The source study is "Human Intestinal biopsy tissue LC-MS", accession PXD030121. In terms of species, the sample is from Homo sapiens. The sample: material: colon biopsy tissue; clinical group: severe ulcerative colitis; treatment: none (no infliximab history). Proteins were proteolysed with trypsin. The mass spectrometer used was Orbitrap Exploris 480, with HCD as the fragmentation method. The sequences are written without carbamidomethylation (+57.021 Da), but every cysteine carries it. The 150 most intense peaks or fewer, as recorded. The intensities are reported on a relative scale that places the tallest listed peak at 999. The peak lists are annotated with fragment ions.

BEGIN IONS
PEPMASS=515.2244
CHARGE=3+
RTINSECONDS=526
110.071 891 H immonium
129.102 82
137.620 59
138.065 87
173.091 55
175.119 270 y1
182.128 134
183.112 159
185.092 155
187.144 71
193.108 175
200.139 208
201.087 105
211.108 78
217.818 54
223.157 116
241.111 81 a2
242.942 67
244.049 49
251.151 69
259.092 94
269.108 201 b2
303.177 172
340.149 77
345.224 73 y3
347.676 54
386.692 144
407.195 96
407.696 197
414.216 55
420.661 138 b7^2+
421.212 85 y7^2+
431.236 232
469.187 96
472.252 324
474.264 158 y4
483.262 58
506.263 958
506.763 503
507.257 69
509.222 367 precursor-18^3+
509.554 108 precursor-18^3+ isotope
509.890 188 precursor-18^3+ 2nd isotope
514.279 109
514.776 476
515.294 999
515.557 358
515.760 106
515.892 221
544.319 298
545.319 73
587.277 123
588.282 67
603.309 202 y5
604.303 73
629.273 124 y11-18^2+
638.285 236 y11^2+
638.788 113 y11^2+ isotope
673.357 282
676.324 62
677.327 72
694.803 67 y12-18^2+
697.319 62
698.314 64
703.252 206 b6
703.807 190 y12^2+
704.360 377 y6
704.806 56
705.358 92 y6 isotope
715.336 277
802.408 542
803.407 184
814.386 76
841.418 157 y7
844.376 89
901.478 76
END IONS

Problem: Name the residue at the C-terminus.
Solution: It is arginine (R).

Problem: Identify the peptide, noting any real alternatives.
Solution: HMSSMEHTEEGLR [0.99]
Looks chimeric with: QVEELQQR, 2+, precursor 515.27. Ions: y2 = 303.177; y3 = 431.236; y4 = 544.319; y6 = 802.408; y7 = 901.478